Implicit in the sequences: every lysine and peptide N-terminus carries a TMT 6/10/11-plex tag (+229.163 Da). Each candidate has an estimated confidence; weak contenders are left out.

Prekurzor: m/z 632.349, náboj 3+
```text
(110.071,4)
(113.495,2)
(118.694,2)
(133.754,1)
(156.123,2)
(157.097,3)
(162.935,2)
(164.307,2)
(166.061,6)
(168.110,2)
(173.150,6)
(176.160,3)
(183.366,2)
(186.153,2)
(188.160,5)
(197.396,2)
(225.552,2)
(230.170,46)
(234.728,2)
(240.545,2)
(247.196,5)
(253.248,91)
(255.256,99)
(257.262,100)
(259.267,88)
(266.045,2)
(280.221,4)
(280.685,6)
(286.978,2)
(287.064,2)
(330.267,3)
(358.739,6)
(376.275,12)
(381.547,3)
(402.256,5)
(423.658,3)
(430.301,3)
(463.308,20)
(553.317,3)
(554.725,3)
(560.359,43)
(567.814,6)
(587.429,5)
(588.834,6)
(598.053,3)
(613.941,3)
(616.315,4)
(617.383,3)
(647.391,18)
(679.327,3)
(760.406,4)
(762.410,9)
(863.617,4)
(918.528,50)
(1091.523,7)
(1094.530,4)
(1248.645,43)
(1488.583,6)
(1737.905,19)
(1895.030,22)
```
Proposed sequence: KESDTNDSPSK (prob. 99%)
Backbone bonds with an ion: 8 of 10 | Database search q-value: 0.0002 | Protein's organism: Pisum sativum | Neutral mass: 1894.025 Da | Residues the ladder does not order: T5-D7
Explained peaks: 230.170 is tag ion, 280.685 is y3²⁺, 358.739 is b2²⁺, 376.275 is y1, 402.256 is b3²⁺, 463.308 is y2, 560.359 is y3, 587.429 is b1, 616.315 is b7-NH3²⁺, 647.391 is y4, 918.528 is b4, 1248.645 is b7, 1895.030 is precursor

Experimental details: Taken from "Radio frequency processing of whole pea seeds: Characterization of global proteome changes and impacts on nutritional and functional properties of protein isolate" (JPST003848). Origin (species): Lathyrus oleraceus subsp. oleraceus. Sample conditions: material: seed protein isolate. The protease used was trypsin. The mass spectrometer used for acquisition was Q Exactive.